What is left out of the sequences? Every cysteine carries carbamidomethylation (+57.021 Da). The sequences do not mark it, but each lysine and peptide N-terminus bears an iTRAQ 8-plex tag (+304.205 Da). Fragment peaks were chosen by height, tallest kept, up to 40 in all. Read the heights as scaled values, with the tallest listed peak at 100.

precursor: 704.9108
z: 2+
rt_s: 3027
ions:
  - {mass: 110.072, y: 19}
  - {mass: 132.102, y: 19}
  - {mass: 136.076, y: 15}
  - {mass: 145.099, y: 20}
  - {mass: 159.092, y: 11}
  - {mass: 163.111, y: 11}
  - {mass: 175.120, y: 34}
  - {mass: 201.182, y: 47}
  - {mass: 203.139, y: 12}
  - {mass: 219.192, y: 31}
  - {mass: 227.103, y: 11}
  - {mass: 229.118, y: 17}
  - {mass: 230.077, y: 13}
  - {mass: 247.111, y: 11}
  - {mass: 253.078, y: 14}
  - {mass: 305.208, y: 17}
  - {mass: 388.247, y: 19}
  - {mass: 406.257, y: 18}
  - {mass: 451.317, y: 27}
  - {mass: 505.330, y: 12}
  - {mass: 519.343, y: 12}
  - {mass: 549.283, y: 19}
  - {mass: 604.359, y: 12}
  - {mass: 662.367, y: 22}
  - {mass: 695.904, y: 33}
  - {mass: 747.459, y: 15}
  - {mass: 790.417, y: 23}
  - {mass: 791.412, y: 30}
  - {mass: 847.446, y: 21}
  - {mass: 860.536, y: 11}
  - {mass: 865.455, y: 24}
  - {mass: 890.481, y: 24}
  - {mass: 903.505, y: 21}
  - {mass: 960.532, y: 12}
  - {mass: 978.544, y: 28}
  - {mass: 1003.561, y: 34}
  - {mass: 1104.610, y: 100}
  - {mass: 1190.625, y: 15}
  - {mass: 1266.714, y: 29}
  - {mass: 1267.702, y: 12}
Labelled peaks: 175.120 y(1) +R; 549.283 y(4) +LCT; 662.367 y(5) +I; 791.412 y(6) +E; 890.481 y(7) +V; 1003.561 y(8) +L; 406.257 b(1) +T; 519.343 b(2) +L; 747.459 b(4) +VE; 860.536 b(5) +I; 695.904 parent-H2O 2+
First choice: TLVEILCTR
Match confidence: 99%
Alternative assignments: none
Formula: C54[13C]7H109N16[15N]O18S; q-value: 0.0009; Order taken from the database: L6-T8

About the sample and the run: Source species: Penaeus vannamei. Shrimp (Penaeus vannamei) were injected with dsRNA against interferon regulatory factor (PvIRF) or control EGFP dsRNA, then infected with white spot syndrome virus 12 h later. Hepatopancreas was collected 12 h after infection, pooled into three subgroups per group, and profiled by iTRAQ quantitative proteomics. Sample conditions: material: hepatopancreas; treatment: white spot syndrome virus infection; time: 12 h post infection. The digestion used trypsin. Data were collected on Q Exactive HF.